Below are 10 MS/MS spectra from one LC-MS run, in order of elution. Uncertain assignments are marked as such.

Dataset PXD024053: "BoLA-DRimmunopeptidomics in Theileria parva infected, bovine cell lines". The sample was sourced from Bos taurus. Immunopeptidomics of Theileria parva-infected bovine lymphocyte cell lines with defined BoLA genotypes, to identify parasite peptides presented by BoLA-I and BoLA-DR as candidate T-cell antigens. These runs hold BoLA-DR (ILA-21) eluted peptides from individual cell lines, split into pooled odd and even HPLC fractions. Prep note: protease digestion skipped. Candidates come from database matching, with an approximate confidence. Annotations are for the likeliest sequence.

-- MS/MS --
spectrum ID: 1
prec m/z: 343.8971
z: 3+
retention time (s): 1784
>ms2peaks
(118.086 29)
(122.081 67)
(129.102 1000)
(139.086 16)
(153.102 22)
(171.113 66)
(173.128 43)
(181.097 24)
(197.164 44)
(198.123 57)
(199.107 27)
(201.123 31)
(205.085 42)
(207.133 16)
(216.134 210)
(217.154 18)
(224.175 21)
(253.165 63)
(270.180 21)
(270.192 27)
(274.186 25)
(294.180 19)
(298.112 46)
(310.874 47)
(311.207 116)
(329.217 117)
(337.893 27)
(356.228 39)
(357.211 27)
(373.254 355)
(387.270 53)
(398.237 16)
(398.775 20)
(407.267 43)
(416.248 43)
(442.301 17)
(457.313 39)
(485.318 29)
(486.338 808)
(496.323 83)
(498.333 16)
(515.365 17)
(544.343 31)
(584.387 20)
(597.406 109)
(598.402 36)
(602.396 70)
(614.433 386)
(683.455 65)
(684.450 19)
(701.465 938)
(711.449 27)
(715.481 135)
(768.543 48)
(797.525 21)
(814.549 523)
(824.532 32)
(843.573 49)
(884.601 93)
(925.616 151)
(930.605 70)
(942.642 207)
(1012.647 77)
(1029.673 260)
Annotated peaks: {"118.086": "y1+", "173.128": "int LS-CO", "198.123": "b2-H2O+", "199.107": "b2-NH3+", "201.123": "int LS", "216.134": "b2+", "217.154": "y2+", "270.192": "int IR", "311.207": "b3-H2O+", "329.217": "b3+", "337.893": "p-H2O+++", "356.228": "y3-NH3+", "373.254": "y3+", "398.237": "b4-H2O+", "398.775": "y7-H2O++", "407.267": "b7++", "416.248": "b4+", "442.301": "int LSKI", "457.313": "int KLSK", "485.318": "int SKIR", "486.338": "y4+", "544.343": "b5+", "597.406": "y5-NH3+", "614.433": "y5+", "683.455": "y6-H2O+", "701.465": "y6+", "797.525": "y7-NH3+", "814.549": "y7+", "925.616": "y8-NH3+", "942.642": "y8+", "1029.673": "p+"}
Best match: SKLSKIRVV (confidence 99%)
Mass error: -1.1 ppm; Explained intensity: 67%; Backbone bonds with an ion: 8 of 8; Measured neutral mass: 1028.669 Da; Residues whose order the peaks leave open: none

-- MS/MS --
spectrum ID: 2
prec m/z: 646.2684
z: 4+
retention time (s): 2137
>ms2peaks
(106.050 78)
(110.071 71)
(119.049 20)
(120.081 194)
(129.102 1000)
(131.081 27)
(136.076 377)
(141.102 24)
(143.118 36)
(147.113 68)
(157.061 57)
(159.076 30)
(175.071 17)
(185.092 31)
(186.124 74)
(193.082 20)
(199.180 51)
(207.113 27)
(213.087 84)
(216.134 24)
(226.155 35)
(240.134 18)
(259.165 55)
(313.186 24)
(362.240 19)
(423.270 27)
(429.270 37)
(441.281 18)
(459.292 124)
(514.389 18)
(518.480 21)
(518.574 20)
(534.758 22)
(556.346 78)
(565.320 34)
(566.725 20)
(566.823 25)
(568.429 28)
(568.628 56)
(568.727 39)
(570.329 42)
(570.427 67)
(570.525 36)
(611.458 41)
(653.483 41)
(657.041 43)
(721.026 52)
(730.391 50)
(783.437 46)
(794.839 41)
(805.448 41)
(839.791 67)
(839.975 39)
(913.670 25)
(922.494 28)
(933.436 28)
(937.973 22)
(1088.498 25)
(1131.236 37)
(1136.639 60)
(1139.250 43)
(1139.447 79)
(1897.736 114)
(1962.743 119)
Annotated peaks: none
Best match: none found
Measured neutral mass: 2581.044 Da

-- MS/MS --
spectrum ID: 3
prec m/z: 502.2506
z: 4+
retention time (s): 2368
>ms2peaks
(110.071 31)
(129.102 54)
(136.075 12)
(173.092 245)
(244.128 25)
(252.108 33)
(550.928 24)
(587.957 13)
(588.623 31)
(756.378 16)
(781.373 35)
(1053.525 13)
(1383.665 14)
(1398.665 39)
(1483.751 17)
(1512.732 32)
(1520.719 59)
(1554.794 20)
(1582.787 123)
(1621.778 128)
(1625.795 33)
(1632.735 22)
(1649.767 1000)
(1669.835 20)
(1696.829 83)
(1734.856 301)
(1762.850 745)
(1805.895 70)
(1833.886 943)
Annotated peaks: {"110.071": "Imm-H", "136.075": "Imm-Y", "173.092": "y2+", "244.128": "y3+", "252.108": "b2+", "781.373": "b6+", "1383.665": "b10+", "1520.719": "b11+", "1621.778": "a12+", "1632.735": "b12-NH3+", "1649.767": "b12+", "1734.856": "a13+", "1762.850": "b13+", "1805.895": "a14+", "1833.886": "b14+"}
Best match: HNPRFEPWYRHEIAPG (confidence 90%)
Mass error: +1.3 ppm; Explained intensity: 88%; Backbone bonds with an ion: 7 of 15; Measured neutral mass: 2004.973 Da; Residues whose order the peaks leave open: H1-N2, P3-E6, P7-R10, P15-G16

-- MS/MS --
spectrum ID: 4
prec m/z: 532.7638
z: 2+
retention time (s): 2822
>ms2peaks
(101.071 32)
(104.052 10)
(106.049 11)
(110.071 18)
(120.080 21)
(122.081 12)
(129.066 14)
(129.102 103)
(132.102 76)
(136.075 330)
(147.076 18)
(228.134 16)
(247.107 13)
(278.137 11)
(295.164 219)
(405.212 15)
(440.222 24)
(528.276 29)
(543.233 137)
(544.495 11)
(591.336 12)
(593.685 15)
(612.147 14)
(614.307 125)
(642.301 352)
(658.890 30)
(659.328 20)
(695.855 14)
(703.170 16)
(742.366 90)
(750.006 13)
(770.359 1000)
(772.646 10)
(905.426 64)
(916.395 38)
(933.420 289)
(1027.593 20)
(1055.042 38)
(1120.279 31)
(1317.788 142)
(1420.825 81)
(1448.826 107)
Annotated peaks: {"101.071": "Imm-Q", "132.102": "y1+", "136.075": "Imm-Y", "228.134": "int VQ", "295.164": "y2+", "405.212": "y3-H2O+", "440.222": "b4+", "543.233": "b5+", "614.307": "a6+", "642.301": "b6+", "742.366": "a7+", "770.359": "b7+", "905.426": "a8+", "916.395": "b8-NH3+", "933.420": "b8+"}
Best match: RGPECVQYL (confidence 95%)
Mass error: +0.9 ppm; Explained intensity: 77%; Backbone bonds with an ion: 5 of 8; Measured neutral mass: 1063.513 Da; Residues whose order the peaks leave open: R1-E4

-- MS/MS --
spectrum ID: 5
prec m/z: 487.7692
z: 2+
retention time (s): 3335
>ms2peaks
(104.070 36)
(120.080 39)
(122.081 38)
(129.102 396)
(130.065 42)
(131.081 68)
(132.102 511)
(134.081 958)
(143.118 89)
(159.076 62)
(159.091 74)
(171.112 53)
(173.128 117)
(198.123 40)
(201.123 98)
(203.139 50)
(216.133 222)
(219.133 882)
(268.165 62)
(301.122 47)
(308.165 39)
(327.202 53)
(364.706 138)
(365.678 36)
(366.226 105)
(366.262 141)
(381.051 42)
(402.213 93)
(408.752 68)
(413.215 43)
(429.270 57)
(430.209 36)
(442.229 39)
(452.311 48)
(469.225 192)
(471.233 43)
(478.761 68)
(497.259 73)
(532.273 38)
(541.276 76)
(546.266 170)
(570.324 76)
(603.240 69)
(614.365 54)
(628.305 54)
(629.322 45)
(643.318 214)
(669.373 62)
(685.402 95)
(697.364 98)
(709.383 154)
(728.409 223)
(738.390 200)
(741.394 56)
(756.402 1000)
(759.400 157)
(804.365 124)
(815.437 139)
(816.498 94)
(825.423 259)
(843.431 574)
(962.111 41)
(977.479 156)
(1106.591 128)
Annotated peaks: {"132.102": "y1+", "159.091": "Imm-W", "198.123": "b2-H2O+", "201.123": "y2-H2O+", "216.133": "b2+", "219.133": "y2+", "268.165": "int GPL", "402.213": "b3+", "413.215": "b8-H2O++", "429.270": "y4+", "471.233": "b4-H2O+", "478.761": "p-H2O++", "546.266": "b5+", "643.318": "b6+", "728.409": "a7+", "738.390": "b7-H2O+", "741.394": "y7-H2O+", "756.402": "b7+", "759.400": "y7+", "815.437": "a8+", "825.423": "b8-H2O+", "843.431": "b8+"}
Best match: SKWSGPLSL (confidence 95%)
Mass error: +0.6 ppm; Explained intensity: 54%; Backbone bonds with an ion: 6 of 8; Measured neutral mass: 973.524 Da; Residues whose order the peaks leave open: S1-K2, S4-G5

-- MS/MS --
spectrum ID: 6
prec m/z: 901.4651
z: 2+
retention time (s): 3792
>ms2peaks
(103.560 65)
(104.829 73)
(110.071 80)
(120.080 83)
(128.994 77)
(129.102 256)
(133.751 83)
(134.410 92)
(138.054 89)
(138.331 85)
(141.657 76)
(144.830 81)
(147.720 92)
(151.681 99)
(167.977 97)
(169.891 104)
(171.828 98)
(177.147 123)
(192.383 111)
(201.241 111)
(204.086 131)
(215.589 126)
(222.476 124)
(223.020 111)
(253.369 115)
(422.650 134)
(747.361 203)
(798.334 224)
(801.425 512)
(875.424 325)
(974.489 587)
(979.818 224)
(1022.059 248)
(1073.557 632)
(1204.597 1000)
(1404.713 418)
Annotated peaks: {"747.361": "y7+", "875.424": "y8+", "974.489": "y9+", "1073.557": "y10+", "1204.597": "y11+", "1404.713": "y13+"}
Best match: NSPVSIMVVQSEIGDAR (confidence 90%)
Mass error: +6.5 ppm; Explained intensity: 45%; Backbone bonds with an ion: 6 of 16; Measured neutral mass: 1800.916 Da; Residues whose order the peaks leave open: N1-V4, S5-I6, S11-R17

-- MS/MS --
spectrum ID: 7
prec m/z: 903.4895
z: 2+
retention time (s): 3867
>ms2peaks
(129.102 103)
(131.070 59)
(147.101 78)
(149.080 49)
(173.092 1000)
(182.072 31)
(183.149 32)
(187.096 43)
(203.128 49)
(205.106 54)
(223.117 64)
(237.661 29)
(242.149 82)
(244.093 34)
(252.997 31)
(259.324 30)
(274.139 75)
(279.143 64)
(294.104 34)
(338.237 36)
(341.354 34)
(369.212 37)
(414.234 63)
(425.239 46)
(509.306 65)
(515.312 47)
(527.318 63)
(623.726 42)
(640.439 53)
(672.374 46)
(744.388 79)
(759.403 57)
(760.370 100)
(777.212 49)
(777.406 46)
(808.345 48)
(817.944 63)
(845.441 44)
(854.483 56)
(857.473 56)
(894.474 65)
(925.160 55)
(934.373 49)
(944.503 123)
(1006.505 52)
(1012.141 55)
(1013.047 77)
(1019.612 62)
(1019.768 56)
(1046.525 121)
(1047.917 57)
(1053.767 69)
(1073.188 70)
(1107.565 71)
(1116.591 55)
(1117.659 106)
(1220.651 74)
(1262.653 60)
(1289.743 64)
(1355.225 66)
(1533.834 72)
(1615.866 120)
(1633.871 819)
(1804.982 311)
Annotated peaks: {"173.092": "y2+", "242.149": "b3+", "244.093": "int QD", "274.139": "y3+", "414.234": "b5+", "509.306": "b6-H2O+", "527.318": "b6+", "672.374": "b7-H2O+", "759.403": "b8-H2O+", "777.406": "b8+", "894.474": "p-H2O++", "1116.591": "y11+", "1117.659": "b11+", "1615.866": "b16-H2O+", "1633.871": "b16+"}
Best match: GLAATLYSLKVTQDATPG (confidence 90%)
Mass error: +4.1 ppm; Explained intensity: 46%; Backbone bonds with an ion: 8 of 17; Measured neutral mass: 1804.964 Da; Residues whose order the peaks leave open: G1-A3, A4-T5, L9-V11, T12-A15, P17-G18

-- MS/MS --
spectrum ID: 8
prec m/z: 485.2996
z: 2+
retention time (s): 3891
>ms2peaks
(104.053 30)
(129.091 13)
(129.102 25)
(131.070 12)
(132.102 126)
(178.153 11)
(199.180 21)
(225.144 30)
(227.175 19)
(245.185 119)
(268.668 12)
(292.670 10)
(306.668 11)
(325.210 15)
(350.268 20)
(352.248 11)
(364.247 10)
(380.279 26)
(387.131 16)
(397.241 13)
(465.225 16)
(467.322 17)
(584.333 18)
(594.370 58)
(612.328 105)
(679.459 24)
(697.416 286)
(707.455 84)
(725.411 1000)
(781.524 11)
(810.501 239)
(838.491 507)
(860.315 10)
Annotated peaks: {"104.053": "Imm-M", "132.102": "y1+", "227.175": "y2-H2O+", "245.185": "y2+", "306.668": "b6++", "584.333": "a6+", "612.328": "b6+", "697.416": "a7+", "725.411": "b7+", "781.524": "y7+", "810.501": "a8+", "838.491": "b8+"}
Best match: MGPRGLLLL (confidence 90%)
Mass error: +0.6 ppm; Explained intensity: 84%; Backbone bonds with an ion: 4 of 8; Measured neutral mass: 968.585 Da; Residues whose order the peaks leave open: M1-G2, P3-L6

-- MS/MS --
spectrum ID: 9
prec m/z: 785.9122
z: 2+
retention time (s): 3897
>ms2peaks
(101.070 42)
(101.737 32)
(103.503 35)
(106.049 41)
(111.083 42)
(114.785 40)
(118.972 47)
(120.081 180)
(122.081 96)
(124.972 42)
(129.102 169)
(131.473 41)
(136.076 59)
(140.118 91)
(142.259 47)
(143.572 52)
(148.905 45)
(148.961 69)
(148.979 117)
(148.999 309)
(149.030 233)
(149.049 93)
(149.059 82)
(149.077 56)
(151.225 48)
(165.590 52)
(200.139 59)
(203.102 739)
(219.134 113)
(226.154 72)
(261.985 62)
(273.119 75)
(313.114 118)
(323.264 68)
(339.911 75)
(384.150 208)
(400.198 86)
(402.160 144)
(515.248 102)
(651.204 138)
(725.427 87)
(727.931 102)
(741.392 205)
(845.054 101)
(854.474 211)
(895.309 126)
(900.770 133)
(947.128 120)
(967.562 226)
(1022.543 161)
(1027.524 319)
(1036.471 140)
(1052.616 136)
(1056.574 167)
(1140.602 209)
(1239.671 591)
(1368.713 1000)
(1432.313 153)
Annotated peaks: {"106.049": "y1+", "136.076": "Imm-Y", "203.102": "y2+", "273.119": "int SNA", "313.114": "b3-H2O+", "384.150": "b4-H2O+", "400.198": "int VYH", "402.160": "b4+", "515.248": "b5+", "1027.524": "b9+", "1056.574": "y9+", "1140.602": "b10+", "1239.671": "b11+", "1368.713": "b12+"}
Best match: ESNALLVYHIVEPS (confidence 98%)
Mass error: +3.8 ppm; Explained intensity: 46%; Backbone bonds with an ion: 7 of 13; Measured neutral mass: 1569.810 Da; Residues whose order the peaks leave open: E1-A4, L6-H9

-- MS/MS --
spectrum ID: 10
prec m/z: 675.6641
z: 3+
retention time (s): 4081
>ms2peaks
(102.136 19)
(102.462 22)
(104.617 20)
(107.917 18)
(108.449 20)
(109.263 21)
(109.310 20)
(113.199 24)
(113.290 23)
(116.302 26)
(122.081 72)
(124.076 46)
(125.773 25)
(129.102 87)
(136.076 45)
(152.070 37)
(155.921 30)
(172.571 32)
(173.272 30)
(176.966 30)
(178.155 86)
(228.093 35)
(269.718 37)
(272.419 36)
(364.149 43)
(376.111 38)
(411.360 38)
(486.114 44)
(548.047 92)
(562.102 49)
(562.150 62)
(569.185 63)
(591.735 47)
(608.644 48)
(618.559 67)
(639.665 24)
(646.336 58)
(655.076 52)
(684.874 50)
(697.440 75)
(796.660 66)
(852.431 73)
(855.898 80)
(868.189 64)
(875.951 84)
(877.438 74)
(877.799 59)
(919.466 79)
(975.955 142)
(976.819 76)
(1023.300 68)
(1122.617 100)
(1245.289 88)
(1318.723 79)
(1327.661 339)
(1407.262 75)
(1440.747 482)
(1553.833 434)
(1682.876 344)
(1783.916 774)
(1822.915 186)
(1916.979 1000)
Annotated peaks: none
Best match: no confident match
Measured neutral mass: 2023.970 Da